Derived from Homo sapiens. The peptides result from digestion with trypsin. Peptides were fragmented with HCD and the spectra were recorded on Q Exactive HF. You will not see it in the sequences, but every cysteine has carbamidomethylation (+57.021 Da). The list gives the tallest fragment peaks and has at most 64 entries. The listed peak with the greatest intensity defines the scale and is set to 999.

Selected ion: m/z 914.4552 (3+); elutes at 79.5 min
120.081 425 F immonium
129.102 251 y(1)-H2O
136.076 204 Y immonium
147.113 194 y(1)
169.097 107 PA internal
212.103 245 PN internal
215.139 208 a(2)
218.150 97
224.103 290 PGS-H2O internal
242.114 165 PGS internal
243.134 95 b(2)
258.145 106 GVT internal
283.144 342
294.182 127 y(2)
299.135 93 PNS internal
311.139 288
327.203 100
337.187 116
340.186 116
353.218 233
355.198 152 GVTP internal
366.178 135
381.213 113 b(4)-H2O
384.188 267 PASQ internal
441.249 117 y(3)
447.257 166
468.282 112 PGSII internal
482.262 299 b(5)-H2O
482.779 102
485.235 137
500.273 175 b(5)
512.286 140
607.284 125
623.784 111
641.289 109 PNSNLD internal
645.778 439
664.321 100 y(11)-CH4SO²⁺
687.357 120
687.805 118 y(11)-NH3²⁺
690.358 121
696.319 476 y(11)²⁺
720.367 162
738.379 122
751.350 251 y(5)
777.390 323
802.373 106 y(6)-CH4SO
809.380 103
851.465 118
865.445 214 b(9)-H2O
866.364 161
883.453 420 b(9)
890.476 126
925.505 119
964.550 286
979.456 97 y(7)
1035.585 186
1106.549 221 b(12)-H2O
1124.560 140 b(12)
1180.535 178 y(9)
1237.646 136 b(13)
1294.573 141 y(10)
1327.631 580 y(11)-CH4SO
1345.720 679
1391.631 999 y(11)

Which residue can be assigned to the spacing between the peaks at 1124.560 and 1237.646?
Gap: 113.086 | Match: leucine or isoleucine (L/I) | Residue mass: 113.084

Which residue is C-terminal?
Lysine [K].

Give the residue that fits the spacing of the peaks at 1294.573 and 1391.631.
A difference of 97.058 is observed; it matches proline (P), residue mass 97.053.

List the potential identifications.
EIGVTPASQPGSIIPNSNLDYM[Oxidation]FFK, probability 0.99